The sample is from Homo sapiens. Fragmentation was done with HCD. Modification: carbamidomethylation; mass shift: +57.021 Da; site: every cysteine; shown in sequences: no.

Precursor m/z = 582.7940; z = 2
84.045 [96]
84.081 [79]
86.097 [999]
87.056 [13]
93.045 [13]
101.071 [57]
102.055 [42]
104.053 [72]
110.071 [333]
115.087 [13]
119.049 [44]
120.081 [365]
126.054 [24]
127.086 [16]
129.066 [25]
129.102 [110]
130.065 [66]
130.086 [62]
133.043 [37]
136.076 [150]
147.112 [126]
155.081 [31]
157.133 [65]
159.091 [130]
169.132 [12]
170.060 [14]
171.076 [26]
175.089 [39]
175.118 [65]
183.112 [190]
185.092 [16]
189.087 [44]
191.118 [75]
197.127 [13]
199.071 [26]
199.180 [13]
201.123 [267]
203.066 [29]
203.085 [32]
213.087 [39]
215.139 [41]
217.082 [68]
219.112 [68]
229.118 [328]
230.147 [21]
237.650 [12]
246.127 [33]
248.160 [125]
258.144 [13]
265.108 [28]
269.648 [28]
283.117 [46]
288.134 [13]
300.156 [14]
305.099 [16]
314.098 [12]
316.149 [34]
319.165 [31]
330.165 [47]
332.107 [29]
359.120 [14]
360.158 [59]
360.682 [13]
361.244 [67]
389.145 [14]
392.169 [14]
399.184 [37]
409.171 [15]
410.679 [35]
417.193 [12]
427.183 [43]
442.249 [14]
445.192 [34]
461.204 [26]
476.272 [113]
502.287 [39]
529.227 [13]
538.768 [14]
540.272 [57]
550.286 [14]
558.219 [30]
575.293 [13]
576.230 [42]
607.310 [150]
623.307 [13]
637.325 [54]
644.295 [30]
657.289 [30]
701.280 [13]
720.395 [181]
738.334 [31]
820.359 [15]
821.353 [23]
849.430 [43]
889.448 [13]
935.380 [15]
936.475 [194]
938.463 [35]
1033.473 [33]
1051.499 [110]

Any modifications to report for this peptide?
No, none.

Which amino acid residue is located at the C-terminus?
K, that is, lysine.

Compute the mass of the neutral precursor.
From (m/z − 1.00728) × 2 we get 1163.573 Da.

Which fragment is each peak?
- 86.097: imm L/I
- 229.118: b2
- 201.123: a2
- 936.475: y8
- 720.395: y6
- 607.310: y5
- 147.112: y1
- 248.160: y2
- 476.272: y4
- 1051.499: y9
- 129.102: y1-H2O
- 84.045: imm E-H2O
- 84.081: imm K-NH3
- 104.053: imm M
- 217.082: int. SE
- 361.244: y3
- 130.086: y1-NH3
- 360.158: int. LMD
- 540.272: b5-H2O
- 330.165: int. SEL
- 189.087: int. SE-CO
- 849.430: y7
- 427.183: b4-H2O
- 102.055: imm E
- 215.139: int. IT
- 316.149: b3
- 445.192: b4
- 332.107: int. DSE
- 203.066: int. DS
- 461.204: int. SELM
- 199.071: int. SE-H2O
- 230.147: y2-H2O
- 197.127: int. IT-H2O
- 314.098: int. DSE-H2O

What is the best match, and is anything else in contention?
LDSELMDITK
Assignment confidence: 99%
Probably co-isolated: FAEWCLDYGAHGCR, charge 3, m/z 581.24; its peaks: y1 175.118, b2 219.112, y3 392.169, y4 529.227, y6 657.289, y8 935.380